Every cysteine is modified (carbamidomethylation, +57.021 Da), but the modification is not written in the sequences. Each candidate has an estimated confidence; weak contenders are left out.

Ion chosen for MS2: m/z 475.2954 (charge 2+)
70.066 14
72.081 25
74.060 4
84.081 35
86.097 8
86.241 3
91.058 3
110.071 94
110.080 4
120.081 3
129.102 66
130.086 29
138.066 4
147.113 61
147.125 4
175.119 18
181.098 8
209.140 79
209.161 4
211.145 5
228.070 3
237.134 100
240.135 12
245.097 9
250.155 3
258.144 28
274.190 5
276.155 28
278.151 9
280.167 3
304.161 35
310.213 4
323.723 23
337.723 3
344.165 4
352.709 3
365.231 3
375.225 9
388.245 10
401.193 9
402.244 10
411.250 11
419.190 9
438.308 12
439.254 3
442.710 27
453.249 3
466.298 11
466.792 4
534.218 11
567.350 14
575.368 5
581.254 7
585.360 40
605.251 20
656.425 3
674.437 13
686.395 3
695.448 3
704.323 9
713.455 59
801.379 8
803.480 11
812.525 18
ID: HVKPLVEK
Match confidence: 0.99
Modified residues: none
Chemical formula: C44H76N12O11
Monoisotopic mass: 948.5757 Da
Explained intensity: 72%
Peak identities:
70.066,imm. P
72.081,imm. V
84.081,imm. K-NH3
86.097,imm. L/I
110.071,imm. H
129.102,y1-H2O
130.086,y1-NH3
147.113,y1
209.140,a2
211.145,int. PL
237.134,b2
258.144,y2-H2O
276.155,y2
310.213,int. PLV
337.723,b6++
365.231,b3
375.225,y3
402.244,b7++
438.308,int. VKPL
439.254,int. PLVE
567.350,y5-H2O
575.368,b5
585.360,y5
656.425,b6-H2O
674.437,b6
695.448,y6-H2O
713.455,y6
803.480,b7
812.525,y7

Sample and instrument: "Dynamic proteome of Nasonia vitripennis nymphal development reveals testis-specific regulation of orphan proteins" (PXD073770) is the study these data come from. The sample originates from Nasonia vitripennis. Digest: trypsin. The spectra were recorded on Q Exactive HF.